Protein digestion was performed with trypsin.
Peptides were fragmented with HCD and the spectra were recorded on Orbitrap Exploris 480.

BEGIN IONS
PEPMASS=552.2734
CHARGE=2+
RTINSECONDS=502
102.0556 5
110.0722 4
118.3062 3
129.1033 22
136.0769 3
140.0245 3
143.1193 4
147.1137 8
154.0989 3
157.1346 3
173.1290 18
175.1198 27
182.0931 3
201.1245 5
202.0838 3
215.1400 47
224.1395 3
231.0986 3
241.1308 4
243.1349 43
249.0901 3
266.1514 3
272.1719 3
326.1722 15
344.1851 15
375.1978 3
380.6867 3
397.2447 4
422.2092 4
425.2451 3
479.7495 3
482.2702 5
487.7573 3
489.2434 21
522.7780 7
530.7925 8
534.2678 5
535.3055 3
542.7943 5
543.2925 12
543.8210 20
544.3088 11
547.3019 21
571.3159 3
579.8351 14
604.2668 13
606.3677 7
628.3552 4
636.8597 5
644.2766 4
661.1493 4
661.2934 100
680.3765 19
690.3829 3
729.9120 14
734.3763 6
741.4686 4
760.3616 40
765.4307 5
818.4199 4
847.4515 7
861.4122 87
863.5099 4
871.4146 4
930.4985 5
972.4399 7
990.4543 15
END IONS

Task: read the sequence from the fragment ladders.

The uncharged mass of the precursor at m/z 552.2734 (2+) is 1102.532 Da.

y ladder as read from the C-terminus, with water plus a proton (19.018) as the base:
y1 175.1198: +156.1020 = R
y3 375.1978: +200.0780 = a gap consistent with A + E, or C + P
y4 489.2434: +114.0456 = N
y5 604.2668: +115.0234 = D
y6 661.2934: +57.0266 = G
y7 760.3616: +99.0682 = V
y8 861.4122: +101.0506 = T
y9 990.4543: +129.0421 = E
Taking the last y ion from MH+ leaves 113.09 = L/I

Start at 1.007 (a proton) and follow the b series from the N-terminus:
b2 243.1349: +242.1276 = a gap consistent with E + L/I, or K + N
b3 344.1851: +101.0502 = T

Partial sequence: LETVGDN(200.0780 Da)R. Mass does not tell L from I, so L stands for either.

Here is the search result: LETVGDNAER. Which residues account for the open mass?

- AE: calculated 200.080, observed 200.0780
Peptide mass: 1102.525 Da (calculated).

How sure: 99%
What each peak is: y1 (175.1198) | y3 (375.1978) | y4 (489.2434) | y5 (604.2668) | y6 (661.2934) | y7 (760.3616) | y7++ (380.6867) | y8 (861.4122) | y9 (990.4543) | b2 (243.1349) | b3 (344.1851) | y9-H2O (972.4399) | b3-H2O (326.1722) | b4-H2O (425.2451) | a2 (215.1400) | internal TV-CO (173.1290) | internal TV (201.1245) | internal ET (231.0986) | E immonium (102.0556)